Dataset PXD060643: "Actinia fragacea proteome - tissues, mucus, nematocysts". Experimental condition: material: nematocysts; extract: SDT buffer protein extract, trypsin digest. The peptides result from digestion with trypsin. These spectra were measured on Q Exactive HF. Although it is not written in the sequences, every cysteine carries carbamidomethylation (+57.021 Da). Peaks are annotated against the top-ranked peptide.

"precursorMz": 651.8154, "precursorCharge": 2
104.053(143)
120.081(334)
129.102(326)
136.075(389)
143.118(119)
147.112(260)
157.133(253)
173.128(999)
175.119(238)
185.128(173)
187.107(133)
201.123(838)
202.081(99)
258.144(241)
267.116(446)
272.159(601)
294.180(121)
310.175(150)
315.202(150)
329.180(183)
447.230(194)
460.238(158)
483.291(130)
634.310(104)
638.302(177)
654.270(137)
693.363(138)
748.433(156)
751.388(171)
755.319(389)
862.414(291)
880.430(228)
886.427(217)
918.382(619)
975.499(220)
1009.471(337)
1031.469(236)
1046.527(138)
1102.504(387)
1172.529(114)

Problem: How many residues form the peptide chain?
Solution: Its length is 11 residues.

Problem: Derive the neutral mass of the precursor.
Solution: Using (m/z − 1.00728) × 2, the mass is 1301.616 Da.

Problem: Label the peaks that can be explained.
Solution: 129.102 -> y1-H2O, 136.075 -> imm(Y), 147.112 -> y1, 157.133 -> int(LA-CO), 173.128 -> a2, 185.128 -> int(LA), 201.123 -> b2, 272.159 -> b3, 310.175 -> y2, 654.270 -> y5, 755.319 -> y6, 918.382 -> y7, 1031.469 -> y8, 1102.504 -> y9

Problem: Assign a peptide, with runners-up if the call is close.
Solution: SLALYTNDDYK (0.99)

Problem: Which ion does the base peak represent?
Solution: For m/z 173.128, the assignment is a2: the first 2 residues (SL), charge 1+, minus CO.

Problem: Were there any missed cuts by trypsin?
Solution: No site was missed.